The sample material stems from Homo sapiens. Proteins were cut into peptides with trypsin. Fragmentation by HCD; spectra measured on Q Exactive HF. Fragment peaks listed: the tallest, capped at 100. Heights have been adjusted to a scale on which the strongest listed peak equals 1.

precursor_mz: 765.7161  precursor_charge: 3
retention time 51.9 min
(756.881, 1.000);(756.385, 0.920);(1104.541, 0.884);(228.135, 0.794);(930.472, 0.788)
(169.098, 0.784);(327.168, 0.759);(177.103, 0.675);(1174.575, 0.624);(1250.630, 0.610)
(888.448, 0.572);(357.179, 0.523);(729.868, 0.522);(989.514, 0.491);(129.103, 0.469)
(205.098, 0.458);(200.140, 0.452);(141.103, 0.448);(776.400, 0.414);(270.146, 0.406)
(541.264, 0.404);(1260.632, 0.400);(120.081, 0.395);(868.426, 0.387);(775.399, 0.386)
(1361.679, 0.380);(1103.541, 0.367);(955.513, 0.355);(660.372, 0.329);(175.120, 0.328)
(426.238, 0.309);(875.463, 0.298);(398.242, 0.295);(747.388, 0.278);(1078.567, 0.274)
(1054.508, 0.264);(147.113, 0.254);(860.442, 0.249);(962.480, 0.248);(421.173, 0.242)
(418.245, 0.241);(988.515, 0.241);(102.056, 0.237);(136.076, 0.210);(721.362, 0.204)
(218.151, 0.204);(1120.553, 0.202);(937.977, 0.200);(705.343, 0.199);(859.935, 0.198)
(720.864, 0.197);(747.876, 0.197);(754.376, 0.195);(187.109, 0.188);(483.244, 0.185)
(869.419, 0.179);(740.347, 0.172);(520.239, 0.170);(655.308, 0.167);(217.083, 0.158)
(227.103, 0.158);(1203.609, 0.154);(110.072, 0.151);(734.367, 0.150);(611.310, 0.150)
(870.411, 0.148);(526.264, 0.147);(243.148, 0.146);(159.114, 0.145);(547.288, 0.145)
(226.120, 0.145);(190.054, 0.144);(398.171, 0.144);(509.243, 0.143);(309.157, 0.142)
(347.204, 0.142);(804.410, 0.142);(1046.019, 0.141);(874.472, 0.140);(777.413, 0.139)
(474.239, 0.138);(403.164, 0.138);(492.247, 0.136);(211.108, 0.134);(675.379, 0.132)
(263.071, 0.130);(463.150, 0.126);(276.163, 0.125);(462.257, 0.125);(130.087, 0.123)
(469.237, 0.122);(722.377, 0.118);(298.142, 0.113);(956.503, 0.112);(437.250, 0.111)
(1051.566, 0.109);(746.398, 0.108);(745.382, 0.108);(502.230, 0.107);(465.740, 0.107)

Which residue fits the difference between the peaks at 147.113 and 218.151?
The two peaks differ by 71.038; this matches alanine (A), residue mass 71.037.

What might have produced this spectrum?
GFTDVGPENKPVSVQETYEAK 99%

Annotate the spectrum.
147.113 [y1] | 218.151 [y2] | 611.310 [y5] | 740.347 [y6] | 1054.508 [y9] | 1250.630 [y11] | 859.935 [y15 2+] | 888.448 [y16 2+] | 937.977 [y17 2+] | 1046.019 [y19 2+] | 205.098 [b2] | 421.173 [b4] | 520.239 [b5] | 129.103 [y1-H2O] | 130.087 [y1-NH3] | 200.140 [y2-H2O] | 492.247 [y4-H2O] | 403.164 [b4-H2O] | 502.230 [b5-H2O] | 177.103 [a2] | 357.179 [int VQE] | 398.171 [int GPEN] | 102.056 [imm(E)] | 120.081 [imm(F)] | 136.076 [imm(Y)] | 860.442 [y15 2+ M+1]